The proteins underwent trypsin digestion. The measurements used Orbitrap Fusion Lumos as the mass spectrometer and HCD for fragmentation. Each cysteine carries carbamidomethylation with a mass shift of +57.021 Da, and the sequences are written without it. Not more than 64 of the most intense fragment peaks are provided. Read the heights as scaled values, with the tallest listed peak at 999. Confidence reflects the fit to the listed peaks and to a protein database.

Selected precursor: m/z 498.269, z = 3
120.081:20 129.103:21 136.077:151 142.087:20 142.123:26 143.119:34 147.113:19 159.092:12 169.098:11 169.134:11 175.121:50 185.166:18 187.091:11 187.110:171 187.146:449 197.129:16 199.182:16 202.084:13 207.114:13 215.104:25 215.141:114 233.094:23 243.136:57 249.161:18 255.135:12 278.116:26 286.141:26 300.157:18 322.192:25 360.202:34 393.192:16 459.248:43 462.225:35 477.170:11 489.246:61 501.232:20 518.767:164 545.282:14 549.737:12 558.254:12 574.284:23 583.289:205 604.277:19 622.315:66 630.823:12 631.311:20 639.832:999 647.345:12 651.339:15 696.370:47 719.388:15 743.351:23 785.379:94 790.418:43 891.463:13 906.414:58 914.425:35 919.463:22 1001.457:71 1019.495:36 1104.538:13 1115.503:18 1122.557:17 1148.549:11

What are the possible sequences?
TILEIYRDEQGR - 99%

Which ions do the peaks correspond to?
175.121 (y(1)); 360.202 (y(3)); 489.246 (y(4)); 604.277 (y(5)); 462.225 (y(7) 2+); 518.767 (y(8) 2+); 583.289 (y(9) 2+); 639.832 (y(10) 2+); 696.370 (y(11) 2+); 215.141 (b(2)); 743.351 (y(6)-NH3); 906.414 (y(7)-NH3); 1019.495 (y(8)-NH3); 1148.549 (y(9)-NH3); 574.284 (y(9)-H2O 2+); 630.823 (y(10)-H2O 2+); 197.129 (b(2)-H2O); 187.146 (a(2)); 243.136 (internal LE); 136.077 (imm. Y)

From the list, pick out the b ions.
b2.

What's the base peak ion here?
The annotation at m/z 639.832 is y(10) 2+, which stands for the last 10 residues (LEIYRDEQGR), charge 2+.

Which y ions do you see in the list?
y1, y3, y4, y5, y7, y8, y9, y10 and y11.